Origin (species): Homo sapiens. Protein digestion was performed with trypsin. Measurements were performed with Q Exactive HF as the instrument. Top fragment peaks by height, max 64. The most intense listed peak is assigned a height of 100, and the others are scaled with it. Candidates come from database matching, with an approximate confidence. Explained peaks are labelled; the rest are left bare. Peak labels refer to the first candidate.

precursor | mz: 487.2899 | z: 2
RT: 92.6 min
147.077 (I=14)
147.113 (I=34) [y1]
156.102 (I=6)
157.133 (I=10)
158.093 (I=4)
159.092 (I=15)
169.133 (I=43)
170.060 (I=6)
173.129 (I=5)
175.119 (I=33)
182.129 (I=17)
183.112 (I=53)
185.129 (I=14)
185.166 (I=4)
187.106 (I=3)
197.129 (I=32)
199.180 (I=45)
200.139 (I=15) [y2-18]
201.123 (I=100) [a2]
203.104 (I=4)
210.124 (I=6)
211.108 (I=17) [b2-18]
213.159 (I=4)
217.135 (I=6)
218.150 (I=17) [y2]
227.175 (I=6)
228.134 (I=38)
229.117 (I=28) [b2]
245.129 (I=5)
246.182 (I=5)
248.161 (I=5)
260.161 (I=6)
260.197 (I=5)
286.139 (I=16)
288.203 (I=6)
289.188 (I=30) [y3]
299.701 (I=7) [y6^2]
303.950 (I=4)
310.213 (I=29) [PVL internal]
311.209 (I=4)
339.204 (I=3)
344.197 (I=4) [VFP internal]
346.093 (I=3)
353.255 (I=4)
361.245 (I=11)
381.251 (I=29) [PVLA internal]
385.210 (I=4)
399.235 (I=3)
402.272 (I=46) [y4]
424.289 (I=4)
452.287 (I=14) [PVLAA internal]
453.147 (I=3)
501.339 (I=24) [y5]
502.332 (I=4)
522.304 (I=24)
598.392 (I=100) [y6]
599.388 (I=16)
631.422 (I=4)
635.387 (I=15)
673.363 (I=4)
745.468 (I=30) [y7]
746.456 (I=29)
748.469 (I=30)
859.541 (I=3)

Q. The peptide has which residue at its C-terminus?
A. Lysine, symbol K.

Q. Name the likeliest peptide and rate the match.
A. EVFPVLAAK (secure)